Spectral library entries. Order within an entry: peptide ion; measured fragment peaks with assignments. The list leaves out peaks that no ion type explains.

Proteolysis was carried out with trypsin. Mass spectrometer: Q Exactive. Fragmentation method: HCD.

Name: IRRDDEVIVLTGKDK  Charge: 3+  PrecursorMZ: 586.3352
129.102 = 361 = y1-H2O
130.086 = 135 = y1-NH3
147.113 = 185 = y1
262.139 = 439 = y2
271.165 = 182 = b4++
328.677 = 1000 = b5++
393.197 = 328 = b6++
442.732 = 304 = b7++
447.254 = 85 = y4
499.277 = 250 = b8++
548.304 = 118 = y5
548.809 = 321 = b9++
580.332 = 466 = p-H2O+++
605.351 = 191 = b10++
646.866 = 94 = b11-H2O++
661.386 = 123 = y6
684.383 = 87 = b12++
748.437 = 394 = b13++
805.948 = 354 = b14++
1101.657 = 105 = y10
Probability: 99%